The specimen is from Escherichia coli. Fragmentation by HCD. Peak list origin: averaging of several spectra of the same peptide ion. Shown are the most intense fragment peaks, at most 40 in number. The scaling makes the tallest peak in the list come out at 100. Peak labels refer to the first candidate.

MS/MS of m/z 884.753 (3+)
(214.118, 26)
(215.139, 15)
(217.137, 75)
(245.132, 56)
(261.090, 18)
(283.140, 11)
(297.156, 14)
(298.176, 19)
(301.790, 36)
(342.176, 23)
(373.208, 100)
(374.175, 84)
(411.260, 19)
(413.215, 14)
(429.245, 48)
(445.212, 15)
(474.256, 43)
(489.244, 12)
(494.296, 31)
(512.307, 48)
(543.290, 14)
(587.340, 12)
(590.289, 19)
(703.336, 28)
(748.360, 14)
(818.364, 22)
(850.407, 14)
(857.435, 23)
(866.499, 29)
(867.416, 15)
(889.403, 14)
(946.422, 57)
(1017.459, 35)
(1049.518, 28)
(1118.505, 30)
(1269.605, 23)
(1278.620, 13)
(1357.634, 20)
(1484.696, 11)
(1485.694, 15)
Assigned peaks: 703.336 (y7) | 818.364 (y8 +D) | 889.403 (y9 +A) | 946.422 (y10 +G) | 1017.459 (y11 +A) | 1118.505 (y12 +T) | 245.132 (b2 +LM) | 374.175 (b3 +E) | 1278.620 (b11) | 217.137 (a2) | 261.090 (int(ME)) | 445.212 (int(MEIA))
Ranking:
1. LMEIAQQQHAQQQTAGADAS[Formyl]ANNAK - 0.90
Modified residues: formylation on S20
Elemental formula: C107H174N36O41S
Source protein: Chaperone protein DnaK (dnaK, P0A6Y8)
Residues: 598-622
Protein's organism: Escherichia coli
Order not shown by the fragments: L1-M2, I4-Q11, A19-K25